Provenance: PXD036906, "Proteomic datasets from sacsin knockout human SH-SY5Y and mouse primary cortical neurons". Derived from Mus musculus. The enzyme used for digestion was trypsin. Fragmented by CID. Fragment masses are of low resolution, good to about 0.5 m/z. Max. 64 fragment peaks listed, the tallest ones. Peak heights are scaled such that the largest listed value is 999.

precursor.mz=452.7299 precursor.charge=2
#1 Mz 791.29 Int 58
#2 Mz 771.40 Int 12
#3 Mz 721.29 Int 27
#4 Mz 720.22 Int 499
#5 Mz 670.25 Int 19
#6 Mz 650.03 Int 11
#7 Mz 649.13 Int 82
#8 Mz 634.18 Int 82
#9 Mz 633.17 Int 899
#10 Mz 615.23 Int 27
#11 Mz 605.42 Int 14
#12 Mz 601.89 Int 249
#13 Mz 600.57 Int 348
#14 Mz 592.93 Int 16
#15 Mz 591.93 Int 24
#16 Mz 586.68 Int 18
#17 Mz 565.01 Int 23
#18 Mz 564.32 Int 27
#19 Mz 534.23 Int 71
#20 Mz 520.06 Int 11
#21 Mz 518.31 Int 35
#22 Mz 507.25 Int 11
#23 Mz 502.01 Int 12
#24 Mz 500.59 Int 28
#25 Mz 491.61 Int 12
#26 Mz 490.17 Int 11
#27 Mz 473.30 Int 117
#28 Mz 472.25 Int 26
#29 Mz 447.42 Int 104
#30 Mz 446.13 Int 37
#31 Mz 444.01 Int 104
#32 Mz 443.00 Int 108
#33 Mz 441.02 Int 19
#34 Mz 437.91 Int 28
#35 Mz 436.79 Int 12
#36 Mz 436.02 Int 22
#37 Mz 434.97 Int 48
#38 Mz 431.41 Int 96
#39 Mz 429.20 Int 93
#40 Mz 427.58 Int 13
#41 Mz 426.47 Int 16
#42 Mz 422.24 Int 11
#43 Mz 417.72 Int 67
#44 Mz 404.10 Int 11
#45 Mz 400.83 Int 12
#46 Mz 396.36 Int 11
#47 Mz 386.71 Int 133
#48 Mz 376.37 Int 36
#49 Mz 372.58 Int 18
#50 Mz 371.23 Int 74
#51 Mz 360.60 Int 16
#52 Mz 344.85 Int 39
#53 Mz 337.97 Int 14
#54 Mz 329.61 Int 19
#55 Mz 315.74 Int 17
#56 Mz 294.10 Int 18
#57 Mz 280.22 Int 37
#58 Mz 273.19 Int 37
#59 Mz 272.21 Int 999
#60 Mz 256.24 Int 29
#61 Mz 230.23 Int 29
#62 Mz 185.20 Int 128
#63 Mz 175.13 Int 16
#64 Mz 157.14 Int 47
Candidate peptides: {"IAADFDPR": "99%"}
Monoisotopic mass: 903.4450 Da; Intensity explained: 57%; Bond coverage: 6 of 7; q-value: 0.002; Source protein: Immunoglobulin superfamily containing leucine-rich repeat protein 2 (Islr2, Q5RKR3); Position in protein: 641-648; Species: Mus musculus
Ions assigned: 272.21 -> y2 | 534.23 -> y4 | 649.13 -> y5 | 720.22 -> y6 | 791.29 -> y7 | 185.20 -> b2 | 256.24 -> b3 | 371.23 -> b4 | 518.31 -> b5 | 633.17 -> b6 | 615.23 -> b6-18 | 634.18 -> b6 iso1 | 650.03 -> y5 iso1 | 721.29 -> y6 iso1